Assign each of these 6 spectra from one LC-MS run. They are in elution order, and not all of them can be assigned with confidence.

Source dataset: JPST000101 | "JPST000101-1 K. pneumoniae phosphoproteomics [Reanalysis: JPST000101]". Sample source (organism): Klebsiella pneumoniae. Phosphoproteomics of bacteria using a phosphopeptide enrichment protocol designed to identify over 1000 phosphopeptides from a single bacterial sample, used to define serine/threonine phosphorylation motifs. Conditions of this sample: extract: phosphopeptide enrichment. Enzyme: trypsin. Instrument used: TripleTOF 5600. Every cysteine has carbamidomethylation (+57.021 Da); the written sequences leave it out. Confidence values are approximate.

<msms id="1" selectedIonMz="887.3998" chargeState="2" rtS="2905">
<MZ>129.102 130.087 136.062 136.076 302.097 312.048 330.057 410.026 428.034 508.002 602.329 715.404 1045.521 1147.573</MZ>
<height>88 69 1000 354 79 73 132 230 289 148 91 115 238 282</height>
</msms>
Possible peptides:
* EGDYYTSQDLAELNR [probable, 90%]
PTMs: none
Residues the ladder does not order: E1-D3, Y4-T6, S7-D9, A11-R15
What each peak is: 602.329 = y5 | 715.404 = y6 | 1045.521 = y9 | 302.097 = b3 | 136.076 = Y immonium

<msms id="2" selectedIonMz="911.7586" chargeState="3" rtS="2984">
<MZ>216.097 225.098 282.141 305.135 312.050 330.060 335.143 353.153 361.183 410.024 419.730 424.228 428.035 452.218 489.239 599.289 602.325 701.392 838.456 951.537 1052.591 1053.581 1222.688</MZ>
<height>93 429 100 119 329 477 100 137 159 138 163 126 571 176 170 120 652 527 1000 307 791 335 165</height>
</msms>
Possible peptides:
* HSQVFSTAEDNQS[Phospho]AVTIHVLQGER [possible, 45%]
* HSQVFS[Phospho]TAEDNQSAVTIHVLQGER [unlikely, 30%]
* HSQVFST[Phospho]AEDNQSAVTIHVLQGER [unlikely, 20%]
The doubt is over which residue is modified.
What each peak is under the best match: 361.183 = y3 | 489.239 = y4 | 602.325 = y5 | 701.392 = y6 | 838.456 = y7 | 419.730 = y7^2 | 951.537 = y8 | 1052.591 = y9 | 1222.688 = y11 | 225.098 = b2 | 353.153 = b3 | 452.218 = b4 | 599.289 = b5 | 335.143 = b3-H2O | 424.228 = a4 | 216.097 = internal SQ

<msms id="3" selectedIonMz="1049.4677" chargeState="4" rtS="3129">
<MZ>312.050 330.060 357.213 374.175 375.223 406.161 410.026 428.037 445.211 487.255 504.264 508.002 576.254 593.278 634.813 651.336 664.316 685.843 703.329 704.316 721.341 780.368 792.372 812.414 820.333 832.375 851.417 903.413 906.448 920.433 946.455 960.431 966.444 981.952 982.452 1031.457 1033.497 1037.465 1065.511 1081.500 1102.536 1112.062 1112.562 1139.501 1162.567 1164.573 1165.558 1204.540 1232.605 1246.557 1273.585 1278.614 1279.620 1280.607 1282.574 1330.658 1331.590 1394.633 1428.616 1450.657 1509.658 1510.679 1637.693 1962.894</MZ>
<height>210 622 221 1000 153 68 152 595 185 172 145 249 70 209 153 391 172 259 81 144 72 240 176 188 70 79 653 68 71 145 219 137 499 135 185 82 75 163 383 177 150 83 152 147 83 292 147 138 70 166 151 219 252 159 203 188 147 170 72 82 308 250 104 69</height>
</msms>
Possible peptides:
* LMEIAQQQHAQQQAGSADAQAS[Phospho]NAKDDDVVDAEFEEVK [probable, 90%]
PTMs: phosphorylation on S22
Residues the ladder does not order: L1-E3, A5-Q11, Q12-K25, E36-K38
What each peak is: 375.223 = y3 | 504.264 = y4 | 651.336 = y5 | 780.368 = y6 | 851.417 = y7 | 966.444 = y8 | 1065.511 = y9 | 1164.573 = y10 | 1279.620 = y11 | 1394.633 = y12 | 1509.658 = y13 | 374.175 = b3 | 487.255 = b4 | 1278.614 = b11 | 357.213 = y3-H2O | 903.413 = y16-NH3^2 | 1962.894 = y18-H3PO4 | 981.952 = y18-H3PO4^2 | 1081.500 = y20-H3PO4^2 | 1246.557 = y24-H3PO4^2 | 406.161 = internal EFE | 445.211 = internal MEIA | 982.452 = y18-H3PO4^2 13C

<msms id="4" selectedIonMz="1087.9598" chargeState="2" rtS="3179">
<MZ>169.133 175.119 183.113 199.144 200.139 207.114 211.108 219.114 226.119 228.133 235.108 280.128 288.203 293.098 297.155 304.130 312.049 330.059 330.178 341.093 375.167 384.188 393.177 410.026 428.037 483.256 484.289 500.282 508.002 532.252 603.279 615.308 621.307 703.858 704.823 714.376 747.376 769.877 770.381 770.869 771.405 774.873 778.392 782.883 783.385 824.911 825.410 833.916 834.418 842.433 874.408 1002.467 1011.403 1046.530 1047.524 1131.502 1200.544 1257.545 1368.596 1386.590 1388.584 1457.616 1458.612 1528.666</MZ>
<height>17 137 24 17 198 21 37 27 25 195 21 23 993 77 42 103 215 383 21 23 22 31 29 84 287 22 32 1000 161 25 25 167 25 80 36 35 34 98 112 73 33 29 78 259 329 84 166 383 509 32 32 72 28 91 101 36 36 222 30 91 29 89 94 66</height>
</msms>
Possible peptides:
* NLSSFAAEGS[Phospho]ECQVDPDLR [confident, 99%]
PTMs: phosphorylation on S10
Residues the ladder does not order: N1-L2, S3-S10, P16-D17
What each peak is: 175.119 = y1 | 288.203 = y2 | 500.282 = y4 | 615.308 = y5 | 714.376 = y6 | 842.433 = y7 | 1002.467 = y8 | 1131.502 = y9 | 228.133 = b2 | 483.256 = y4-NH3 | 825.410 = y7-NH3 | 1257.545 = y11-H3PO4 | 1386.590 = y12-H3PO4 | 1528.666 = y14-H3PO4 | 211.108 = b2-NH3 | 297.155 = b3-H2O | 384.188 = b4-H2O | 603.279 = b6-NH3 | 200.139 = a2 | 207.114 = internal SF-CO | 219.114 = internal FA | 235.108 = internal SF | 393.177 = internal SSFA

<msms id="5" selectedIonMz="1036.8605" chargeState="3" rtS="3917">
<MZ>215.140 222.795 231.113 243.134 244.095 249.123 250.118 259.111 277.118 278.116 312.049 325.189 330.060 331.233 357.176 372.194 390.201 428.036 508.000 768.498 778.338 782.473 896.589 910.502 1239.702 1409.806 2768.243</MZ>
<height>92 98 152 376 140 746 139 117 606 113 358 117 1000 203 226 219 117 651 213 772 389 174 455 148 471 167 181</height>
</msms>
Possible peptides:
* EFLENYLM[Oxidation]TDQGLEAVNNDKPLGAVALK [probable, 90%]
PTMs: oxidation on M8
Residues the ladder does not order: E1-F2, E4-E14, A15-V16, N17-D19, P21-V25, A26-K28
What each peak is: 331.233 = y3 | 768.498 = y8 | 896.589 = y9 | 1239.702 = y12 | 1409.806 = y14 | 277.118 = b2 | 390.201 = b3 | 910.502 = y18-NH3^2 | 372.194 = b3-H2O | 778.338 = b6-H2O | 249.123 = a2 | 215.140 = internal LE-CO | 243.134 = internal LE | 357.176 = internal LEN

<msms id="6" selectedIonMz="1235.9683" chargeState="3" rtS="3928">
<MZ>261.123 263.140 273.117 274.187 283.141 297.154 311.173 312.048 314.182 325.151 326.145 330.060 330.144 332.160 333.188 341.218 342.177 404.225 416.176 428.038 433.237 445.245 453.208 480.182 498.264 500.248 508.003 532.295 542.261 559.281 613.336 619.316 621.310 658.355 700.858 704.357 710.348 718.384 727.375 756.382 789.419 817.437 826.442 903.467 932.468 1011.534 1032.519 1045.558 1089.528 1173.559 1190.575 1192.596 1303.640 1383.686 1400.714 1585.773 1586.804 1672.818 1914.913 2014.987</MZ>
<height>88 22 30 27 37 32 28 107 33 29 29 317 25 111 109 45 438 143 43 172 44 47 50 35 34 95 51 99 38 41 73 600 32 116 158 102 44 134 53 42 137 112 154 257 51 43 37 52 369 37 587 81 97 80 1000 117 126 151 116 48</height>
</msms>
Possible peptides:
* NNIPAPYALNVGQVLQVGNASGQPITGENAVSQASAR [probable, 90%]
PTMs: none
Residues the ladder does not order: N1-I3, P4-V17, G18-A20, S21-Q23, P24-I25, G27-E28, S32-Q33, S35-R37
What each peak is: 333.188 = y3 | 404.225 = y4 | 619.316 = y6 | 718.384 = y7 | 789.419 = y8 | 903.467 = y9 | 1089.528 = y11 | 1190.575 = y12 | 1400.714 = y14 | 700.858 = y14^2 | 1672.818 = y17 | 1914.913 = y20 | 342.177 = b3 | 1173.559 = y12-NH3 | 1383.686 = y14-NH3 | 756.382 = y15-NH3^2 | 325.151 = b3-NH3 | 314.182 = a3 | 261.123 = internal PY | 273.117 = internal NAS | 283.141 = internal GQP | 332.160 = internal APY | 341.218 = internal QVL | 445.245 = internal PYAL | 500.248 = internal PAPYA | 613.336 = internal PAPYAL | 658.355 = internal PYALNV